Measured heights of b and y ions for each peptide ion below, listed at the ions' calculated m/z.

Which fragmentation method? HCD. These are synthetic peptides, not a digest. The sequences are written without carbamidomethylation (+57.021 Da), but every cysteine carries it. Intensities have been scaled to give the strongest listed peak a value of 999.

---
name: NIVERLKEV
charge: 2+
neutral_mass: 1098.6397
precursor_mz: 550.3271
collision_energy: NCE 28
mass_to_charge: [118.086, 228.134, 247.129, 327.203, 375.224, 427.266, 436.764, 491.788, 493.306, 612.346, 644.409, 725.430, 773.452, 853.525, 872.520, 985.604]
rel_int: [20, 310, 40, 60, 30, 20, 110, 300, 90, 30, 50, 60, 260, 240, 999, 20]
ann: ["y1", "b2", "y2", "b3", "y3", "b7^2+", "y7^2+", "b8^2+", "y8^2+", "b5", "y5", "b6", "y6", "b7", "y7", "y8"]

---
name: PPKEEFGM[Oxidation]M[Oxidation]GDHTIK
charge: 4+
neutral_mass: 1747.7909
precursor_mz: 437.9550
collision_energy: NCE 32
mass_to_charge: [147.113, 195.113, 226.629, 249.655, 260.197, 323.208, 335.680, 361.245, 364.684, 390.176, 393.195, 409.197, 433.190, 452.250, 463.525, 466.713, 476.204, 482.715, 498.303, 511.226, 518.902, 551.253, 581.293, 584.760, 613.330, 649.281, 670.352, 745.308, 785.383, 817.387, 1021.444]
rel_int: [999, 100, 30, 240, 310, 90, 110, 410, 120, 30, 190, 380, 180, 50, 120, 140, 40, 120, 380, 350, 60, 300, 360, 160, 190, 120, 669, 50, 100, 350, 40]
ann: ["y1", "b2", "b4^2+", "y4^2+", "y2", "b3", "y6^2+", "y3", "b6^2+", "y10^3+", "b7^2+", "y7^2+", "y11^3+", "b4", "b12^3+", "b8^2+", "y12^3+", "y8^2+", "y4", "y9^2+", "y13^3+", "y14^3+", "b5", "y10^2+", "y5", "y11^2+", "y6", "b13^2+", "b7", "y7", "y9"]

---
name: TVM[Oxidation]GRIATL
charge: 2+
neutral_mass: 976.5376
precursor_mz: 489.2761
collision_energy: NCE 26
mass_to_charge: [132.102, 201.123, 233.150, 348.159, 373.205, 389.218, 423.729, 438.752, 561.281, 630.393, 674.365, 745.403, 777.429, 876.497]
rel_int: [839, 330, 150, 30, 70, 80, 50, 90, 20, 220, 40, 170, 999, 20]
ann: ["y1", "b2", "y2", "b3", "b7^2+", "y7^2+", "b8^2+", "y8^2+", "b5", "y6", "b6", "b7", "y7", "y8"]

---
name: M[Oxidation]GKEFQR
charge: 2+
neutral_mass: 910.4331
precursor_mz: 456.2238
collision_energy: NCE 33
mass_to_charge: [175.119, 205.064, 303.178, 333.159, 354.195, 382.706, 450.246, 462.202, 579.289, 609.270, 707.383, 764.405]
rel_int: [340, 60, 90, 20, 160, 170, 450, 20, 999, 20, 230, 330]
ann: ["y1", "b2", "y2", "b3", "y5^2+", "y6^2+", "y3", "b4", "y4", "b5", "y5", "y6"]

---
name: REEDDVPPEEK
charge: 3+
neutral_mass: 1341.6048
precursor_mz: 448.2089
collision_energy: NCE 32
mass_to_charge: [147.113, 276.155, 286.151, 300.155, 405.198, 415.194, 502.251, 530.221, 599.304, 645.247, 744.316]
rel_int: [60, 60, 10, 190, 20, 40, 260, 120, 450, 999, 100]
ann: ["y1", "y2", "b2", "y5^2+", "y3", "b3", "y4", "b4", "y5", "b5", "b6"]

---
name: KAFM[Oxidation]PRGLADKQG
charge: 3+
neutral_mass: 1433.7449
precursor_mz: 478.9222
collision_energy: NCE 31
mass_to_charge: [200.139, 204.098, 332.193, 347.208, 374.202, 447.220, 459.255, 471.262, 494.243, 494.773, 518.257, 544.779, 552.287, 616.334, 618.314, 653.832, 941.516, 1103.567]
rel_int: [136, 704, 159, 45, 23, 45, 45, 136, 45, 114, 45, 136, 908, 999, 477, 727, 68, 182]
ann: ["b2", "y2", "y3", "b3", "b6^2+", "y4", "b8^2+", "y9^2+", "b4", "b9^2+", "y5", "y10^2+", "b10^2+", "b11^2+", "y11^2+", "y12^2+", "y9", "b10"]

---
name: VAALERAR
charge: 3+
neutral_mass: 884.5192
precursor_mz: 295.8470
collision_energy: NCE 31
mass_to_charge: [171.113, 175.119, 201.632, 246.156, 266.154, 322.696, 358.214, 393.733, 402.257, 531.300, 644.384, 715.421]
rel_int: [50, 200, 120, 70, 20, 100, 480, 999, 20, 30, 30, 10]
ann: ["b2", "y1", "y3^2+", "y2", "y4^2+", "y5^2+", "y6^2+", "y7^2+", "y3", "y4", "y5", "y6"]

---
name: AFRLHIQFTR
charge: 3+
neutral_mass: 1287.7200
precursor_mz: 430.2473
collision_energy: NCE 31
mass_to_charge: [175.119, 219.113, 276.167, 313.182, 332.692, 369.724, 401.222, 423.235, 433.753, 457.764, 507.288, 535.815, 551.294, 609.349, 625.357, 664.378, 738.441, 801.437]
rel_int: [250, 10, 70, 350, 40, 80, 80, 490, 100, 20, 20, 80, 899, 170, 999, 270, 80, 20]
ann: ["y1", "b2", "y2", "b5^2+", "y5^2+", "b6^2+", "y6^2+", "y3", "b7^2+", "y7^2+", "b8^2+", "y8^2+", "y4", "y9^2+", "b5", "y5", "b6", "y6"]

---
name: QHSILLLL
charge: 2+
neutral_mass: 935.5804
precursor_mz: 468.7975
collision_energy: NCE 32
mass_to_charge: [132.102, 245.186, 266.125, 353.157, 466.241, 579.325, 692.409, 805.493]
rel_int: [719, 460, 150, 150, 290, 909, 999, 130]
ann: ["y1", "y2", "b2", "b3", "b4", "b5", "b6", "b7"]

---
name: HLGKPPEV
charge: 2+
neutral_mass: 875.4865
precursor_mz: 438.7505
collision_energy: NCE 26
mass_to_charge: [118.086, 247.129, 251.150, 267.163, 308.172, 315.690, 344.182, 380.211, 436.267, 441.234, 533.319, 569.329, 626.351, 630.372, 739.435, 759.415]
rel_int: [40, 10, 649, 60, 20, 100, 70, 480, 80, 999, 30, 20, 689, 10, 430, 30]
ann: ["y1", "y2", "b2", "b5^2+", "b3", "b6^2+", "y3", "b7^2+", "b4", "y4", "b5", "y5", "y6", "b6", "y7", "b7"]

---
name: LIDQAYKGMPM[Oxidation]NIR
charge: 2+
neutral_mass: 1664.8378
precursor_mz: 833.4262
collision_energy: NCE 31
mass_to_charge: [175.119, 227.175, 342.202, 470.261, 541.298, 646.334, 662.829, 704.361, 720.342, 776.884, 777.375, 834.396, 962.491, 1020.518, 1125.554, 1196.591]
rel_int: [300, 300, 100, 100, 300, 500, 200, 100, 500, 200, 200, 999, 400, 200, 400, 300]
ann: ["y1", "b2", "b3", "b4", "b5", "y5", "y11^2+", "b6", "y12^2+", "y13^2+", "y6", "y7", "y8", "b9", "y9", "y10"]